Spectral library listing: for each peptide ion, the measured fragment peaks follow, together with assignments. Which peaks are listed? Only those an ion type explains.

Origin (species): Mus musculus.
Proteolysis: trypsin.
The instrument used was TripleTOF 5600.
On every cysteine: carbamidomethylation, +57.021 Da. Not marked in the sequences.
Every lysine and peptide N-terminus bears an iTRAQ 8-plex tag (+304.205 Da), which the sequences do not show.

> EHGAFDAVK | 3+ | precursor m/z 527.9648
{110.071, 65} [immonium H];{305.210, 6} [intact tag];{406.254, 7} [a1];{433.253, 8} [y5-H2O^2+]
{434.252, 100} [b1];{451.312, 49} [y1];{543.315, 7} [a2];{550.375, 12} [y2]
{571.309, 39} [b2];{600.336, 9} [a3];{621.422, 12} [y3];{628.330, 57} [b3]
{699.377, 11} [b4];{883.511, 10} [y5];{954.536, 8} [y6];{961.469, 39} [b6]
{1032.492, 10} [b7]
Certainty: 0.99

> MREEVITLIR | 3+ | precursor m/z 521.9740
{112.088, 14} [immonium R-NH3];{158.091, 19} [y1-NH3];{175.119, 100} [y1];{187.144, 15} [int IT-CO]
{215.138, 16} [int IT];{259.091, 9} [int EE];{271.177, 26} [y2-NH3];{288.203, 11} [y2]
{305.211, 32} [intact tag];{401.285, 15} [y3];{436.250, 27} [b1];{475.254, 19} [b5^2+]
{502.333, 48} [y4];{573.315, 28} [b7-H2O^2+];{575.320, 21} [b2-NH3];{615.416, 48} [y5]
{693.391, 8} [a3];{704.364, 28} [b3-NH3];{714.482, 26} [y6];{822.440, 11} [a4]
{833.405, 35} [b4-NH3];{843.528, 17} [y7];{850.433, 52} [b4];{921.503, 27} [a5]
{932.477, 8} [b5-NH3];{949.498, 25} [b5];{972.565, 23} [y8];{1034.587, 8} [a6]
{1062.589, 36} [b6];{1135.639, 11} [a7];{1145.623, 10} [b7-H2O];{1163.632, 28} [b7]
{1248.723, 8} [a8];{1276.714, 12} [b8]
Certainty: 0.99